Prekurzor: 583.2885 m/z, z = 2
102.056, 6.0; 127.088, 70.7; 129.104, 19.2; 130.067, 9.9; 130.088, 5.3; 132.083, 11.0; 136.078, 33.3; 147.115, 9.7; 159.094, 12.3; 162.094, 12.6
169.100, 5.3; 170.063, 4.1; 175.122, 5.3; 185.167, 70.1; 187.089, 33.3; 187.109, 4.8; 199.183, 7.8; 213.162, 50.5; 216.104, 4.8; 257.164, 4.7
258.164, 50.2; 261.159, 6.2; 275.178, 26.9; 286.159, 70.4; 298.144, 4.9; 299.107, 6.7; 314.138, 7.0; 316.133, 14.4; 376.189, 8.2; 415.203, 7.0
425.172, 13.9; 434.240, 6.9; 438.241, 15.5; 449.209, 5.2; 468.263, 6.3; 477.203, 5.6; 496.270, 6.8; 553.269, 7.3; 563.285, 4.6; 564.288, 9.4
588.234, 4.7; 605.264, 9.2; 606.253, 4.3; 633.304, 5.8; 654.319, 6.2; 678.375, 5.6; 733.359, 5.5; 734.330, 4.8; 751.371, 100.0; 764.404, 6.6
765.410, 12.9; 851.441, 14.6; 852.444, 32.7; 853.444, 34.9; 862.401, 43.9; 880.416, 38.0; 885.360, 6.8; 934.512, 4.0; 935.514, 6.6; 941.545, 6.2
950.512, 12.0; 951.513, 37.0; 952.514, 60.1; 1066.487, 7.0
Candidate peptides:
#1 VWEPTDYQK (confident, 99%)
Elemental formula: C54H76N12O17
Precursor error: +14.8 ppm
Bonds covered: 7 of 8
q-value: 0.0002
Observed mass: 1164.562 Da
Stretches of unproven order: V1-W2
Ions assigned: 147.115 (y1) | 275.178 (y2) | 438.241 (y3) | 553.269 (y4) | 654.319 (y5) | 751.371 (y6) | 376.189 (y6^2) | 880.416 (y7) | 286.159 (b2) | 415.203 (b3) | 129.104 (y1-18) | 130.088 (y1-17) | 257.164 (y2-18) | 733.359 (y6-18) | 862.401 (y7-18) | 258.164 (a2) | 314.138 (int PTD) | 477.203 (int PTDY) | 605.264 (int PTDYQ) | 102.056 (imm. E) | 136.078 (imm. Y) | 159.094 (imm. W)

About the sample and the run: Recorded for this sample: material: bacterial cells; medium: meat simulation medium; time: exponential growth phase. Digested with trypsin. Data were collected with HCD fragmentation on Q Exactive HF-X.